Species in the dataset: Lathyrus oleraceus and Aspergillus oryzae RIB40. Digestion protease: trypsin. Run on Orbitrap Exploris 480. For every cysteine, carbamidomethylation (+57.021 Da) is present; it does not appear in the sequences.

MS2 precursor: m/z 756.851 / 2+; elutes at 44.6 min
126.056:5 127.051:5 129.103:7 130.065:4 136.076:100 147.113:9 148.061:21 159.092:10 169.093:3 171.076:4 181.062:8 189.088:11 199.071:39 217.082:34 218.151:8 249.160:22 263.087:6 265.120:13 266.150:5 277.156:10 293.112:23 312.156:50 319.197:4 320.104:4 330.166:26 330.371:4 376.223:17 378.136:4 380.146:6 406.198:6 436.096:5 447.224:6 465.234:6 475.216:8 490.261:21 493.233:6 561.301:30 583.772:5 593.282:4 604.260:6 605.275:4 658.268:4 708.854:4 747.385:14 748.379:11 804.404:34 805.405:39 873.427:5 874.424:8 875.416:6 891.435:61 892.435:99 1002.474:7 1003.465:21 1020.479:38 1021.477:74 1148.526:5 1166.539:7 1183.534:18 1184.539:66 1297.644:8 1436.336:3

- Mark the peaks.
  - 136.08: immonium Y
- 891.44: y9
- 312.16: b3-H2O
- 199.07: b2-H2O
- 1020.48: y10
- 804.40: y8
- 217.08: b2
- 561.30: y6
- 330.17: b3
- 293.11: internal YE
- 249.16: internal LY-CO
- 1003.47: y10-NH3
- 490.26: y5
- 1183.53: y11
- 376.22: y4
- 747.39: y7
- 265.12: internal YE-CO
- 189.09: a2
- 159.09: immonium W
- 277.16: internal LY
- 147.11: y1
- 218.15: y2
- 475.22: b4-H2O
- 129.10: y1-H2O
- 1002.47: y10-H2O
- 465.23: a4
- 604.26: b5-H2O
- 493.23: b4
- 406.20: internal LYE
- 380.15: internal YES
- 873.43: y9-H2O
- 319.20: y3

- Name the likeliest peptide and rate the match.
  ESLYESGWANGTAK (almost certain)

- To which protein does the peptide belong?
  Fucose-specific lectin (fleA, Q2UNX8, Aspergillus oryzae), residues 37 to 50.

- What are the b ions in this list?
  b2, b3 and b4.

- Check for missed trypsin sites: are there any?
  None were missed.

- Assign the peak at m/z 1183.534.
  The signal at m/z 1183.534 is annotated y11: the last 11 residues (YESGWANGTAK), charge 1+.